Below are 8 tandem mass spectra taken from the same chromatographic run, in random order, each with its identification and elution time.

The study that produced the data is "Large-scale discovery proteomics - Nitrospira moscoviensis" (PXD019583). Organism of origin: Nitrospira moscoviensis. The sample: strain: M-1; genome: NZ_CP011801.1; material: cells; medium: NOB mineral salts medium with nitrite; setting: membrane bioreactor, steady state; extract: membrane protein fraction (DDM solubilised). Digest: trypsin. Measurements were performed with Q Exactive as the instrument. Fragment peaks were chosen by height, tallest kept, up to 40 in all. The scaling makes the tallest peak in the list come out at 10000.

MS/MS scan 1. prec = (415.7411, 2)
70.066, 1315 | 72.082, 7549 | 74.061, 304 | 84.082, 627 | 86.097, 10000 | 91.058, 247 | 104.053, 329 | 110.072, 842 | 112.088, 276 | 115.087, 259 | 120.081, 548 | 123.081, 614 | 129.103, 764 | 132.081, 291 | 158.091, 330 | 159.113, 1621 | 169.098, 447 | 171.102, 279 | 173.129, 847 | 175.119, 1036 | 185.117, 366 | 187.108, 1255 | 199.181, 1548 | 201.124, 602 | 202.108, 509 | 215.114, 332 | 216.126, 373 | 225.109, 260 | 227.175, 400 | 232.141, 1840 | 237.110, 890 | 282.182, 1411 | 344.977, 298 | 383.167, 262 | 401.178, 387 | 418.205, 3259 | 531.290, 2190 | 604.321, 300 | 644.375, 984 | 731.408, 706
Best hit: VSLLGEGR
Confidence: 99%
What each peak is:
70.066, 1315 <n/a> | 72.082, 7549 <immonium V> | 74.061, 304 <n/a> | 84.082, 627 <n/a> | 86.097, 10000 <immonium L/I> | 91.058, 247 <n/a> | 104.053, 329 <n/a> | 110.072, 842 <n/a> | 112.088, 276 <immonium R-NH3> | 115.087, 259 <n/a> | 120.081, 548 <n/a> | 123.081, 614 <n/a> | 129.103, 764 <n/a> | 132.081, 291 <n/a> | 158.091, 330 <y1-NH3> | 159.113, 1621 <a2> | 169.098, 447 <b2-H2O> | 171.102, 279 <n/a> | 173.129, 847 <internal-SL-CO> | 175.119, 1036 <y1> | 185.117, 366 <n/a> | 187.108, 1255 <b2> | 199.181, 1548 <internal-LL-CO> | 201.124, 602 <internal-SL> | 202.108, 509 <n/a> | 215.114, 332 <y2-NH3> | 216.126, 373 <n/a> | 225.109, 260 <n/a> | 227.175, 400 <internal-LL> | 232.141, 1840 <y2> | 237.110, 890 <n/a> | 282.182, 1411 <b3-H2O> | 344.977, 298 <n/a> | 383.167, 262 <n/a> | 401.178, 387 <y4-NH3> | 418.205, 3259 <y4> | 531.290, 2190 <y5> | 604.321, 300 <n/a> | 644.375, 984 <y6> | 731.408, 706 <y7>
RT (min): 15.6

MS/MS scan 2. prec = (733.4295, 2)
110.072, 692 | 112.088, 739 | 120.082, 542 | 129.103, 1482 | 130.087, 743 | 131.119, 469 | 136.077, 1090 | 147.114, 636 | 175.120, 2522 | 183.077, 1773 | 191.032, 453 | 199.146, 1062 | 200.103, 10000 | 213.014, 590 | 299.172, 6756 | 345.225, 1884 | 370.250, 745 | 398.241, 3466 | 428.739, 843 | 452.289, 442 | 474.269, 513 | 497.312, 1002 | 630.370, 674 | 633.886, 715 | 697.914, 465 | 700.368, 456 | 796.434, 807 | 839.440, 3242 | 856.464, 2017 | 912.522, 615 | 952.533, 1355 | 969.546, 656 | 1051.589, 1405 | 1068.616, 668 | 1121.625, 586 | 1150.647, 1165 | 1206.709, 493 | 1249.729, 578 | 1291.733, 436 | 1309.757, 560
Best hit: AQVVVIPERELGR
Confidence: 99%
What each peak is:
110.072, 692 <n/a> | 112.088, 739 <immonium R-NH3> | 120.082, 542 <n/a> | 129.103, 1482 <n/a> | 130.087, 743 <n/a> | 131.119, 469 <n/a> | 136.077, 1090 <n/a> | 147.114, 636 <n/a> | 175.120, 2522 <y1> | 183.077, 1773 <b2-NH3> | 191.032, 453 <n/a> | 199.146, 1062 <internal-VV> | 200.103, 10000 <b2> | 213.014, 590 <n/a> | 299.172, 6756 <b3> | 345.225, 1884 <y3> | 370.250, 745 <n/a> | 398.241, 3466 <b4> | 428.739, 843 <y7(2+)> | 452.289, 442 <n/a> | 474.269, 513 <y4> | 497.312, 1002 <b5> | 630.370, 674 <y5> | 633.886, 715 <y11(2+)> | 697.914, 465 <y12(2+)> | 700.368, 456 <n/a> | 796.434, 807 <n/a> | 839.440, 3242 <y7-NH3> | 856.464, 2017 <y7> | 912.522, 615 <n/a> | 952.533, 1355 <y8-NH3> | 969.546, 656 <y8> | 1051.589, 1405 <y9-NH3> | 1068.616, 668 <y9> | 1121.625, 586 <b10> | 1150.647, 1165 <y10-NH3> | 1206.709, 493 <n/a> | 1249.729, 578 <y11-NH3> | 1291.733, 436 <b12> | 1309.757, 560 <n/a>
RT (min): 19.5

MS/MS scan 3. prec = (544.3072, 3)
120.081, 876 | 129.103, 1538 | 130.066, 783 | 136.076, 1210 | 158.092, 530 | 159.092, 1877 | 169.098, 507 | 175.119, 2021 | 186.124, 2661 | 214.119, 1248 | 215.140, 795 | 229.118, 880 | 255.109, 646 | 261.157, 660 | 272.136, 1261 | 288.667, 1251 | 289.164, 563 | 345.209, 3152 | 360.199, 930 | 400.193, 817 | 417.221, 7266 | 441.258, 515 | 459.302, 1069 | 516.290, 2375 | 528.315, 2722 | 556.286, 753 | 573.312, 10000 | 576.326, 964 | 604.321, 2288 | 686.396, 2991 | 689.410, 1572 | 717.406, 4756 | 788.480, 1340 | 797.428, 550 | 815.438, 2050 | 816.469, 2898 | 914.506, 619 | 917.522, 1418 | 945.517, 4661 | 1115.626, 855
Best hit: AVRNYLVELGVGANR
Confidence: 99%
What each peak is:
120.081, 876 <n/a> | 129.103, 1538 <n/a> | 130.066, 783 <n/a> | 136.076, 1210 <immonium Y> | 158.092, 530 <y1-NH3> | 159.092, 1877 <n/a> | 169.098, 507 <n/a> | 175.119, 2021 <y1> | 186.124, 2661 <n/a> | 214.119, 1248 <internal-GVG> | 215.140, 795 <n/a> | 229.118, 880 <internal-VE> | 255.109, 646 <n/a> | 261.157, 660 <n/a> | 272.136, 1261 <y2-NH3> | 288.667, 1251 <n/a> | 289.164, 563 <y2> | 345.209, 3152 <n/a> | 360.199, 930 <y3> | 400.193, 817 <y4-NH3> | 417.221, 7266 <y4> | 441.258, 515 <b4> | 459.302, 1069 <n/a> | 516.290, 2375 <y5> | 528.315, 2722 <n/a> | 556.286, 753 <y6-NH3> | 573.312, 10000 <y6> | 576.326, 964 <a5> | 604.321, 2288 <b5> | 686.396, 2991 <y7> | 689.410, 1572 <a6> | 717.406, 4756 <b6> | 788.480, 1340 <a7> | 797.428, 550 <y8-H2O> | 815.438, 2050 <y8> | 816.469, 2898 <b7> | 914.506, 619 <y9> | 917.522, 1418 <a8> | 945.517, 4661 <b8> | 1115.626, 855 <b10>
RT (min): 25.1

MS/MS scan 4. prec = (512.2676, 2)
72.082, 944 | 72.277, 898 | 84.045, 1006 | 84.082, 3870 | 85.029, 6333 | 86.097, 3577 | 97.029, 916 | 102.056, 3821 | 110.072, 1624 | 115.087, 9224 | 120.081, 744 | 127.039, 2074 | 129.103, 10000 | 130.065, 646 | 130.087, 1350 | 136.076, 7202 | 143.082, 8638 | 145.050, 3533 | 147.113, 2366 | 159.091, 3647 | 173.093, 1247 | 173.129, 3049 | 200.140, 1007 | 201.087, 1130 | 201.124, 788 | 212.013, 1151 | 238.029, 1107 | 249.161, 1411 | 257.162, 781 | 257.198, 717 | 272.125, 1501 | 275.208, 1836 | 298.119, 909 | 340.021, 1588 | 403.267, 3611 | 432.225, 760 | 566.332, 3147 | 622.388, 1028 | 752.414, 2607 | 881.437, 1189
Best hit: AAEWYGAKK
Confidence: 99%
What each peak is:
72.082, 944 <n/a> | 72.277, 898 <n/a> | 84.045, 1006 <immonium E-H2O> | 84.082, 3870 <immonium K-NH3> | 85.029, 6333 <n/a> | 86.097, 3577 <n/a> | 97.029, 916 <n/a> | 102.056, 3821 <immonium E> | 110.072, 1624 <n/a> | 115.087, 9224 <a2> | 120.081, 744 <n/a> | 127.039, 2074 <n/a> | 129.103, 10000 <y1-H2O> | 130.065, 646 <n/a> | 130.087, 1350 <y1-NH3> | 136.076, 7202 <immonium Y> | 143.082, 8638 <b2> | 145.050, 3533 <n/a> | 147.113, 2366 <y1> | 159.091, 3647 <immonium W> | 173.093, 1247 <internal-AE-CO> | 173.129, 3049 <n/a> | 200.140, 1007 <internal-AK> | 201.087, 1130 <internal-AE> | 201.124, 788 <n/a> | 212.013, 1151 <n/a> | 238.029, 1107 <n/a> | 249.161, 1411 <n/a> | 257.162, 781 <internal-GAK> | 257.198, 717 <y2-H2O> | 272.125, 1501 <b3> | 275.208, 1836 <y2> | 298.119, 909 <n/a> | 340.021, 1588 <n/a> | 403.267, 3611 <y4> | 432.225, 760 <y7-H2O(2+)> | 566.332, 3147 <y5> | 622.388, 1028 <n/a> | 752.414, 2607 <y6> | 881.437, 1189 <n/a>
RT (min): 9.2

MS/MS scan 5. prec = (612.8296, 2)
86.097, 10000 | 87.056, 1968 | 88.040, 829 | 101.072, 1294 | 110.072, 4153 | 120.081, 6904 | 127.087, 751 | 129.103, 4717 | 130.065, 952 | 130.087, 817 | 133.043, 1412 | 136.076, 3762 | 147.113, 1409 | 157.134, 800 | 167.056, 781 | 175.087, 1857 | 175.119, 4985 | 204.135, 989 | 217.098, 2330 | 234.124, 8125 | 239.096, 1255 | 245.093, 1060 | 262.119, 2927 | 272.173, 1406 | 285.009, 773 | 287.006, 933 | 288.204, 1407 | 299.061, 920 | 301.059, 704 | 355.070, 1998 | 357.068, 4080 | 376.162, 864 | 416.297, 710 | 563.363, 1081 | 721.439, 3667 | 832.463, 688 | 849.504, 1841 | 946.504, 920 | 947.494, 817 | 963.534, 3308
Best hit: NFNQGTFKIR
Confidence: 99%
What each peak is:
86.097, 10000 <immonium L/I> | 87.056, 1968 <a1> | 88.040, 829 <n/a> | 101.072, 1294 <immonium Q> | 110.072, 4153 <n/a> | 120.081, 6904 <immonium F> | 127.087, 751 <n/a> | 129.103, 4717 <n/a> | 130.065, 952 <n/a> | 130.087, 817 <n/a> | 133.043, 1412 <n/a> | 136.076, 3762 <n/a> | 147.113, 1409 <n/a> | 157.134, 800 <n/a> | 167.056, 781 <n/a> | 175.087, 1857 <n/a> | 175.119, 4985 <y1> | 204.135, 989 <n/a> | 217.098, 2330 <n/a> | 234.124, 8125 <a2> | 239.096, 1255 <n/a> | 245.093, 1060 <b2-NH3> | 262.119, 2927 <b2> | 272.173, 1406 <n/a> | 285.009, 773 <n/a> | 287.006, 933 <n/a> | 288.204, 1407 <y2> | 299.061, 920 <n/a> | 301.059, 704 <n/a> | 355.070, 1998 <n/a> | 357.068, 4080 <n/a> | 376.162, 864 <b3> | 416.297, 710 <y3> | 563.363, 1081 <y4> | 721.439, 3667 <y6> | 832.463, 688 <y7-NH3> | 849.504, 1841 <y7> | 946.504, 920 <y8-NH3> | 947.494, 817 <n/a> | 963.534, 3308 <y8>
RT (min): 16.9

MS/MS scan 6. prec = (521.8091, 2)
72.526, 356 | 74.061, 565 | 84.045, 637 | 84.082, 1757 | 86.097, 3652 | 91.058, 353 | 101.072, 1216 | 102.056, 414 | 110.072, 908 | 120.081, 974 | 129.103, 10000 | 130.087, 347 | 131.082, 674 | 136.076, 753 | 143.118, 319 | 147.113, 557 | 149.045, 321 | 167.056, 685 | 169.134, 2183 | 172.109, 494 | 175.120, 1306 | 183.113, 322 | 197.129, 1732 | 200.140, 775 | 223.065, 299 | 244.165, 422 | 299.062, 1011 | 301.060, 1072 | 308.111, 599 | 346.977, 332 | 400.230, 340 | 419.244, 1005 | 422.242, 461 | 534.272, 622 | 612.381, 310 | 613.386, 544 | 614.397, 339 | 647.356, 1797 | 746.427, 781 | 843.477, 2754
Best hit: AKPVIDMIR
Confidence: 99%
What each peak is:
72.526, 356 <n/a> | 74.061, 565 <n/a> | 84.045, 637 <n/a> | 84.082, 1757 <immonium K-NH3> | 86.097, 3652 <immonium L/I> | 91.058, 353 <n/a> | 101.072, 1216 <n/a> | 102.056, 414 <n/a> | 110.072, 908 <n/a> | 120.081, 974 <n/a> | 129.103, 10000 <n/a> | 130.087, 347 <n/a> | 131.082, 674 <n/a> | 136.076, 753 <n/a> | 143.118, 319 <n/a> | 147.113, 557 <n/a> | 149.045, 321 <n/a> | 167.056, 685 <n/a> | 169.134, 2183 <n/a> | 172.109, 494 <n/a> | 175.120, 1306 <y1> | 183.113, 322 <b2-NH3> | 197.129, 1732 <n/a> | 200.140, 775 <b2> | 223.065, 299 <n/a> | 244.165, 422 <n/a> | 299.062, 1011 <n/a> | 301.060, 1072 <n/a> | 308.111, 599 <n/a> | 346.977, 332 <n/a> | 400.230, 340 <n/a> | 419.244, 1005 <y3> | 422.242, 461 <y7(2+)> | 534.272, 622 <y4> | 612.381, 310 <n/a> | 613.386, 544 <n/a> | 614.397, 339 <n/a> | 647.356, 1797 <y5> | 746.427, 781 <y6> | 843.477, 2754 <y7>
RT (min): 15.8

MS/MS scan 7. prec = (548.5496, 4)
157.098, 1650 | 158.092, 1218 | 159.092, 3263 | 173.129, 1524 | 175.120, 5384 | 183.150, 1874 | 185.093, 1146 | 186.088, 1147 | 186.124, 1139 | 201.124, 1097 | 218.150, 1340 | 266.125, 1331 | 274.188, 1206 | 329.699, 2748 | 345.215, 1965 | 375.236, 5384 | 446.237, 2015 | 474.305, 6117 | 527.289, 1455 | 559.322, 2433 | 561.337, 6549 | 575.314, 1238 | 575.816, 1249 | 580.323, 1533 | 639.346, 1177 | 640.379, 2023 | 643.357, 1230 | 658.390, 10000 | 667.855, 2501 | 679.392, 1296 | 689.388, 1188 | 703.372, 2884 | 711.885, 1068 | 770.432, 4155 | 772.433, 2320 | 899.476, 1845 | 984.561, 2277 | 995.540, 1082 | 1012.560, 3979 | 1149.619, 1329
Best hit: QDRVLTWLHQGAQPSVTVR
Confidence: 99%
What each peak is:
157.098, 1650 <internal-PS-CO> | 158.092, 1218 <y1-NH3> | 159.092, 3263 <immonium W> | 173.129, 1524 <internal-VT-CO> | 175.120, 5384 <y1> | 183.150, 1874 <n/a> | 185.093, 1146 <internal-PS> | 186.088, 1147 <internal-QG> | 186.124, 1139 <n/a> | 201.124, 1097 <internal-VT> | 218.150, 1340 <n/a> | 266.125, 1331 <internal-HQ> | 274.188, 1206 <y2> | 329.699, 2748 <y6(2+)> | 345.215, 1965 <n/a> | 375.236, 5384 <y3> | 446.237, 2015 <n/a> | 474.305, 6117 <y4> | 527.289, 1455 <y14(3+)> | 559.322, 2433 <n/a> | 561.337, 6549 <y5> | 575.314, 1238 <b9(2+)> | 575.816, 1249 <b9(2+) M+1> | 580.323, 1533 <n/a> | 639.346, 1177 <b10(2+)> | 640.379, 2023 <y6-H2O> | 643.357, 1230 <n/a> | 658.390, 10000 <y6> | 667.855, 2501 <b11(2+)> | 679.392, 1296 <n/a> | 689.388, 1188 <n/a> | 703.372, 2884 <b12(2+)> | 711.885, 1068 <n/a> | 770.432, 4155 <n/a> | 772.433, 2320 <n/a> | 899.476, 1845 <b7> | 984.561, 2277 <a8> | 995.540, 1082 <b8-NH3> | 1012.560, 3979 <b8> | 1149.619, 1329 <b9>
RT (min): 24.4

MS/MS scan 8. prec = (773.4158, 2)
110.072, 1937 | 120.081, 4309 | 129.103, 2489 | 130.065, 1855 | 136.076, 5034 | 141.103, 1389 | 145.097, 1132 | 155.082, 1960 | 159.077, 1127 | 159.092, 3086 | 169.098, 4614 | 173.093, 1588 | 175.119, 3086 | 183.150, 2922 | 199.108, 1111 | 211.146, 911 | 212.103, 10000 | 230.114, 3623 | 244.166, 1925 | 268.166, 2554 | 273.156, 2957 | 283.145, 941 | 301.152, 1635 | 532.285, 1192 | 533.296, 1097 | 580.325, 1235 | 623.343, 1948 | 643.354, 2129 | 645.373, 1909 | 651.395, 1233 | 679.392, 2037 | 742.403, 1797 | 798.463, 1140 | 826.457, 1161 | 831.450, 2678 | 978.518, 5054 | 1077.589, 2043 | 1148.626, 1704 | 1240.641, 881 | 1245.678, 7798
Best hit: ATGAPAVFWLNKDR
Confidence: 99%
What each peak is:
110.072, 1937 <n/a> | 120.081, 4309 <immonium F> | 129.103, 2489 <n/a> | 130.065, 1855 <n/a> | 136.076, 5034 <n/a> | 141.103, 1389 <internal-AP-CO> | 145.097, 1132 <a2> | 155.082, 1960 <b2-H2O> | 159.077, 1127 <internal-TG> | 159.092, 3086 <immonium W> | 169.098, 4614 <internal-AP> | 173.093, 1588 <b2> | 175.119, 3086 <y1> | 183.150, 2922 <n/a> | 199.108, 1111 <n/a> | 211.146, 911 <n/a> | 212.103, 10000 <b3-H2O> | 230.114, 3623 <b3> | 244.166, 1925 <n/a> | 268.166, 2554 <internal-PAV> | 273.156, 2957 <a4> | 283.145, 941 <b4-H2O> | 301.152, 1635 <b4> | 532.285, 1192 <y4> | 533.296, 1097 <n/a> | 580.325, 1235 <n/a> | 623.343, 1948 <y10(2+)> | 643.354, 2129 <n/a> | 645.373, 1909 <y5> | 651.395, 1233 <n/a> | 679.392, 2037 <n/a> | 742.403, 1797 <n/a> | 798.463, 1140 <n/a> | 826.457, 1161 <n/a> | 831.450, 2678 <y6> | 978.518, 5054 <y7> | 1077.589, 2043 <y8> | 1148.626, 1704 <y9> | 1240.641, 881 <n/a> | 1245.678, 7798 <y10>
RT (min): 24.1